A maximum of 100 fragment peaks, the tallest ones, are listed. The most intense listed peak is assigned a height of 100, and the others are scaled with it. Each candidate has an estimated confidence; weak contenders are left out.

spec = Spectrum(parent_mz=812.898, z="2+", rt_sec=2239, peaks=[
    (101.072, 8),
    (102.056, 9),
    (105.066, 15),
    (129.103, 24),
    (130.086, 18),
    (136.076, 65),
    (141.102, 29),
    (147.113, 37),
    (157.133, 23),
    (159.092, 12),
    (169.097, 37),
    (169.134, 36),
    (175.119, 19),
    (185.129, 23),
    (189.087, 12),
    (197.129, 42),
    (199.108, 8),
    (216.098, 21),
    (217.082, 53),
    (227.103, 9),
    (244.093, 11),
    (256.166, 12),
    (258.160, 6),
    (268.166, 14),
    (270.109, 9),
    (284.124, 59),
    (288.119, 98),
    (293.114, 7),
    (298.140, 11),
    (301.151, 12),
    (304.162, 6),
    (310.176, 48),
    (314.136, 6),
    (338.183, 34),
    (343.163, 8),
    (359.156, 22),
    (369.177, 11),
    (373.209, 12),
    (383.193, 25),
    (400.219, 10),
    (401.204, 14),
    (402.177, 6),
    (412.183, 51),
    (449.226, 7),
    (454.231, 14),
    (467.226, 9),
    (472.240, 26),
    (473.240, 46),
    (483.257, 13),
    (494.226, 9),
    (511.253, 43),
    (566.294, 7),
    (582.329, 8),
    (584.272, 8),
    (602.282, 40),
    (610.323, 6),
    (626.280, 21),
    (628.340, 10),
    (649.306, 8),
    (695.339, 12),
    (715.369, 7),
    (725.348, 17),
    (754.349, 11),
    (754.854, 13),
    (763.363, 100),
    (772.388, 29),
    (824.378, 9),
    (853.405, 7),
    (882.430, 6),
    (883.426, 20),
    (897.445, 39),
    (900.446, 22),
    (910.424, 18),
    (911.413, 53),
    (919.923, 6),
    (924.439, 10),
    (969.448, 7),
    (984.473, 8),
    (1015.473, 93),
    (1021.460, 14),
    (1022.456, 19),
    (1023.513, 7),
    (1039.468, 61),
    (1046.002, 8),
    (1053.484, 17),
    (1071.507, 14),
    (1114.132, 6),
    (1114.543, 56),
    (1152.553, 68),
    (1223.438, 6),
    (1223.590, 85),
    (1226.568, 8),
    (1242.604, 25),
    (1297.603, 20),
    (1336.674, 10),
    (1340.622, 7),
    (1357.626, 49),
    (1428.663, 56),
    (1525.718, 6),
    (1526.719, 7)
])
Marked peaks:
mz,ion
147.113,y1 +K
310.176,y2 +Y
473.240,y3 +Y
602.282,y4 +E
715.369,y5 +I
772.388,y6 +G
900.446,y7 +Q
1015.473,y8 +D
1114.543,y9 +V
1242.604,y10 +Q
1357.626,y11 +D
1428.663,y12 +A
1525.718,y13 +P
763.363,y13++
197.129,b2 +VP
268.166,b3 +A
383.193,b4 +D
511.253,b5 +Q
610.323,b6 +V
725.348,b7 +D
853.405,b8 +Q
910.424,b9 +G
1023.513,b10 +I
1152.553,b11 +E
129.103,y1-H2O
130.086,y1-NH3
584.272,y4-H2O
882.430,y7-H2O
883.426,y7-NH3
754.854,y13-NH3++
494.226,b5-NH3
1297.603,b12-H2O
169.134,a2
483.257,a5
582.329,a6
141.102,int(PA-CO)
169.097,int(PA)
216.098,int(DQ-CO)
244.093,int(DQ)
284.124,int(PAD)
293.114,int(EY)
343.163,int(DQV)
412.183,int(PADQ)
626.280,int(PADQVD)
101.072,immonium Q
102.056,immonium E
136.076,immonium Y
1526.719,y13 13C
Top candidate: VPADQVDQGIEYYK
Posterior probability: 0.99
Molecular formula: C73H109N17O25
Theoretical neutral mass: 1623.7781 Da
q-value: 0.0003
Measured neutral mass: 1623.781 Da

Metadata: The study covers Homo sapiens and Mycobacterium tuberculosis H37Rv. Sample details: material: exhaled breath condensate; extract: total protein, trypsin digest. Digestion: trypsin. Measured on Q Exactive HF-X.